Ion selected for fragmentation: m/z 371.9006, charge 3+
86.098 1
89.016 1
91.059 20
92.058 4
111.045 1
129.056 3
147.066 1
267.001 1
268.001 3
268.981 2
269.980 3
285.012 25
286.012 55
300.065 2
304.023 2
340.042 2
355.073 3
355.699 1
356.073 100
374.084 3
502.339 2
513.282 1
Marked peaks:
y4 502.34
b4 513.28
imm(L/I) 86.10
Proposed sequence: RLNEVIRTL, 0.90
PTMs: none; Calculated monoisotopic mass: 1112.6666 Da; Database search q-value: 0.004; From protein: Focadhesin (FOCAD, Q5VW36); Organism: Homo sapiens; Precursor neutral mass: 1112.680 Da; Residues whose order the peaks leave open: R1-E4, I6-L9

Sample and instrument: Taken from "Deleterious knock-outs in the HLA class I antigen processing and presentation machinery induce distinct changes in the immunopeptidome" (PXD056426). The biological material was derived from Homo sapiens. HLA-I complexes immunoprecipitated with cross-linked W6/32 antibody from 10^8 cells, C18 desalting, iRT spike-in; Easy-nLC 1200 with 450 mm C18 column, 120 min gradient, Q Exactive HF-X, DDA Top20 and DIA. Recorded for this sample: strain: HAP1; material: cultured cells; extract: HLA class I immunopeptides (W6/32 immunoprecipitation). The experiment did not involve protease digestion of the sample. The fragments were produced by HCD.